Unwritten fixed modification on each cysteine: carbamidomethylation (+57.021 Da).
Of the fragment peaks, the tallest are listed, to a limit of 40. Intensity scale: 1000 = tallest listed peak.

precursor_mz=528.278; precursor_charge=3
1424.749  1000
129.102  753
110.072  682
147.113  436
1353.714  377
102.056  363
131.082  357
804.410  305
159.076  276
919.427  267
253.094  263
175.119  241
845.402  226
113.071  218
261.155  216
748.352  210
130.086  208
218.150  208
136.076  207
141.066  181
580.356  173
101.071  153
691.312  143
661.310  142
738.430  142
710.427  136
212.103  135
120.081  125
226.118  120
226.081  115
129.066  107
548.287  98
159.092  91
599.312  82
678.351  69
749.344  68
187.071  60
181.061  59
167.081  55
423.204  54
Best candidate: GTAGVRPVPSGEQEAK
Assignment confidence: confident, 99%
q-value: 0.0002; Source protein: Sphingomyelin phosphodiesterase, putative (Tb05.6E7.560, Q57U95); Residues: 333-348; Observed mass: 1581.812 Da; Order not fixed by the main ion series: G1-T2, G4-V5, R6-V8, G11-E14
Peaks accounted for: 101.07 (immonium Q), 102.06 (immonium E), 129.07 (internal AG), 129.10 (y1-H2O), 130.09 (y1-NH3), 131.08 (a2), 141.07 (b2-H2O), 147.11 (y1), 159.08 (b2), 187.07 (internal GE), 212.10 (b3-H2O), 218.15 (y2), 423.20 (y8++), 599.31 (y11++), 661.31 (y6), 710.43 (a8), 738.43 (b8), 748.35 (y7), 845.40 (y8), 1353.71 (y13), 1424.75 (y14)

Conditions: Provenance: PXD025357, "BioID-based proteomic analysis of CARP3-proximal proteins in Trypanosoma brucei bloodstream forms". The sample was prepared from Trypanosoma brucei. Conditions of this sample: material: cells; time: bloodstream form. The protease here was trypsin. Measurements were performed with Q Exactive as the instrument. The software merged each recognised isotope cluster into one peak at charge 1.